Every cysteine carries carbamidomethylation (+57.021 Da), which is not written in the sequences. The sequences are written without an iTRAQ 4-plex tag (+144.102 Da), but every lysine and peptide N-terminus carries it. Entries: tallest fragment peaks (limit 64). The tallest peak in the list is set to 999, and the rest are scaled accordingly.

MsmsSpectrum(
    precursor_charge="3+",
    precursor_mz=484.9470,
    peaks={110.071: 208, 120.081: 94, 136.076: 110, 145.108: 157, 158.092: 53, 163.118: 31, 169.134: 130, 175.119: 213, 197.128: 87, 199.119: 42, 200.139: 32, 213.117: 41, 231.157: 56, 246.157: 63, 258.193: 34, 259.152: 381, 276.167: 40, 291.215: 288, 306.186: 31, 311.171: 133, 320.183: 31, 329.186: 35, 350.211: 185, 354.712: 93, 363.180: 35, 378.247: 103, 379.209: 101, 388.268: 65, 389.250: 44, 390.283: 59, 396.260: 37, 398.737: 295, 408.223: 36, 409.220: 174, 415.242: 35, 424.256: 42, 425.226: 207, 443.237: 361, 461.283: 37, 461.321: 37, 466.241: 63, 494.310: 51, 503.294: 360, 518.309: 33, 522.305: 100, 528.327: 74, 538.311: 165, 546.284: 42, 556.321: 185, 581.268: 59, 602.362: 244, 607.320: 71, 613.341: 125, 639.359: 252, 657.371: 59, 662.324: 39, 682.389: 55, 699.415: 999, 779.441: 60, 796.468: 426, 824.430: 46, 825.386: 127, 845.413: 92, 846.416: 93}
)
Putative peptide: NPSLTPPVNITR (secure, 99%)
Modified residues: only the fixed ones; Molecular formula: C61[13C]3H109N18[15N]O19; Calculated monoisotopic mass: 1451.8218 Da; Precursor mass error: -1.8 ppm; Bonds covered: 10 of 11; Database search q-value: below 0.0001; Species: Mus musculus
Fragment annotation:
mz,ion
145.11,cleaved tag
158.09,y1-NH3
169.13,internal PV-CO
175.12,y1
197.13,internal PV
231.16,a1
259.15,b1
276.17,y2
311.17,internal PVN
350.21,y6^2
389.25,y3
398.74,y7^2
408.22,internal PPVN
415.24,a3
424.26,internal PVNI
425.23,b3-H2O
443.24,b3
503.29,y4
528.33,a4
538.31,b4-H2O
556.32,b4
602.36,y5
639.36,b5-H2O
657.37,b5
682.39,y6-NH3
699.42,y6
779.44,y7-NH3
796.47,y7

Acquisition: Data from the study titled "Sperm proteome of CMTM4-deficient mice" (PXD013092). The material is from Mus musculus. The sample: material: sperm; itraq mix: Cmtm4 knockout and wild type. The protease here was trypsin. Spectrometer: Q Exactive.